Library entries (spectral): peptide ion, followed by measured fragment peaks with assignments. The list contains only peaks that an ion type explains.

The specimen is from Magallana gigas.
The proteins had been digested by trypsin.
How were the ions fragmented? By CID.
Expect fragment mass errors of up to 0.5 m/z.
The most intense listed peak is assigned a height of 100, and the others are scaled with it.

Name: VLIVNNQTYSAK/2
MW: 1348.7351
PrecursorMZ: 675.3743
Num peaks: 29
213.18 15 b(2)+
305.27 12 y(3)+
326.35 22 b(3)+
397.41 6 a(4)+
425.41 11 b(4)+
463.47 4 y(8)++
468.31 13 y(4)+
539.40 5 b(5)+
569.46 100 y(5)+
570.35 7 y(5)+ iso1
666.64 47 precursor-H2O++
697.44 9 y(6)+
698.54 4 y(6)+ iso1
764.52 7 b(7)-NH3+
781.54 5 b(7)+
811.47 25 y(7)+
812.47 8 y(7)+ iso1
865.54 5 b(8)-NH3+
882.60 5 b(8)+
908.45 6 y(8)-NH3+
925.49 81 y(8)+
926.50 27 y(8)+ iso1
1024.51 73 y(9)+
1025.52 27 y(9)+ iso1
1028.55 5 b(9)-NH3+
1045.58 8 b(9)+
1046.60 4 b(9)+ iso1
1137.63 28 y(10)+
1138.69 13 y(10)+ iso1
P(correct): 0.99